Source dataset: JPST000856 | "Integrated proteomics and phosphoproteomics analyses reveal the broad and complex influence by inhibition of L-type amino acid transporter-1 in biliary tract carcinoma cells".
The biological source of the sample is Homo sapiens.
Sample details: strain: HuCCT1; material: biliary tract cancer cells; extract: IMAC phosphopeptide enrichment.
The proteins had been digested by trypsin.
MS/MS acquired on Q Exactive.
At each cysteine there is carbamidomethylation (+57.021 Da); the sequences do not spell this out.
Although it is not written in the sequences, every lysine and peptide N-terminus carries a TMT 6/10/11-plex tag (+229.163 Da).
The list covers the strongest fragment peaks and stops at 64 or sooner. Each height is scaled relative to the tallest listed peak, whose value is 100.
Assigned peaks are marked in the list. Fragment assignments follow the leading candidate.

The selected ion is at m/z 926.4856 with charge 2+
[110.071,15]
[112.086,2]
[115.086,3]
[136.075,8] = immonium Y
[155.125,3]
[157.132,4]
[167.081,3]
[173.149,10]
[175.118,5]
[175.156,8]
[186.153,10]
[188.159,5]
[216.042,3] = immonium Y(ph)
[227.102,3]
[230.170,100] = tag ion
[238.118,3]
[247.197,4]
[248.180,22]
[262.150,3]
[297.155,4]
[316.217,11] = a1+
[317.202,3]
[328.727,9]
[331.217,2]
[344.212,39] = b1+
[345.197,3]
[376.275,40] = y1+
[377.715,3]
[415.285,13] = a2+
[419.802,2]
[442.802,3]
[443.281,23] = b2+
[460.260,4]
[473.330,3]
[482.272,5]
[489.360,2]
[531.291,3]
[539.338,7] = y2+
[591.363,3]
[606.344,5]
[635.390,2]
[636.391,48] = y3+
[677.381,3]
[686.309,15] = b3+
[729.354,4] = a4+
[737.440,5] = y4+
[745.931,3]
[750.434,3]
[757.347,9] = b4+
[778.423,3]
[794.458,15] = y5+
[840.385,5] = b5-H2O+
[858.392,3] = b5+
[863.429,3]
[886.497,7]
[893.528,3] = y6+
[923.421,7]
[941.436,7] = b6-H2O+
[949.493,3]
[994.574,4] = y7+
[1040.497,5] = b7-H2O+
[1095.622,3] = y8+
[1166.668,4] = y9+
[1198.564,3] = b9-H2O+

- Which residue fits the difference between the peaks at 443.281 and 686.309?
  They sit 243.028 apart, and that matches tyrosine (Y) with phosphorylation (residue mass 243.030).

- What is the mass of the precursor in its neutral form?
  Using (m/z − 1.00728) × 2, the mass is 1850.957 Da.

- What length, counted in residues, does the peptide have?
  Length: 12 residues.

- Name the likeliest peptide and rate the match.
  NVY[Phospho]ATTVGTPYK
Probability correct: 99%

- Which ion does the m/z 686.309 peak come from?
  Peak m/z 686.309 -> b3+: the first 3 residues (NVY), charge 1+.